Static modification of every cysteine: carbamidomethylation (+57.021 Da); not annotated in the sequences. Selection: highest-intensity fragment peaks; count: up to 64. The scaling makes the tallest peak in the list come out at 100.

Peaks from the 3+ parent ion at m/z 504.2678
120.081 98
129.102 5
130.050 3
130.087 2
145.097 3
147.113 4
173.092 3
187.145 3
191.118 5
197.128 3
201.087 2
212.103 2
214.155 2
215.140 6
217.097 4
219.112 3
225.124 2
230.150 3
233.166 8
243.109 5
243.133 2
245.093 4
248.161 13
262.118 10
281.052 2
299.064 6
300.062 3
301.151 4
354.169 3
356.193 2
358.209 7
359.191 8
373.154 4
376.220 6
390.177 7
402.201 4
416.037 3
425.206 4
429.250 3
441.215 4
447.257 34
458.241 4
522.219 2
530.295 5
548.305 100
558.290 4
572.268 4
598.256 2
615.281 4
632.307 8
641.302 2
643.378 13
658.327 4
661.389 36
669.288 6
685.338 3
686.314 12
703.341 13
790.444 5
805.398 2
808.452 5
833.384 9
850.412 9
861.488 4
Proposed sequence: FNQLEAFLTAQTK
Reliability: near certain
Modifications: none
Intensity explained: 87%
Backbone bonds with an ion: 10 of 12
Measured neutral mass: 1509.782 Da
Fragment annotation: 147.113 y1 | 248.161 y2 | 376.220 y3 | 447.257 y4 | 548.305 y5 | 661.389 y6 | 808.452 y7 | 262.118 b2 | 390.177 b3 | 632.307 b5 | 703.341 b6 | 850.412 b7 | 129.102 y1-H2O | 130.087 y1-NH3 | 230.150 y2-H2O | 358.209 y3-H2O | 359.191 y3-NH3 | 429.250 y4-H2O | 530.295 y5-H2O | 643.378 y6-H2O | 790.444 y7-H2O | 861.488 y8-H2O | 245.093 b2-NH3 | 373.154 b3-NH3 | 615.281 b5-NH3 | 685.338 b6-H2O | 686.314 b6-NH3 | 833.384 b7-NH3 | 145.097 internal TA-CO | 173.092 internal TA | 187.145 internal LT-CO | 191.118 internal AF-CO | 197.128 internal LT-H2O | 201.087 internal EA | 215.140 internal LT | 219.112 internal AF | 225.124 internal LE-H2O | 243.109 internal NQ | 243.133 internal LE | 301.151 internal TAQ | 356.193 internal NQL | 402.201 internal TAQT | 120.081 immonium F

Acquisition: Taxonomy: Homo sapiens. Peptides were fragmented with HCD.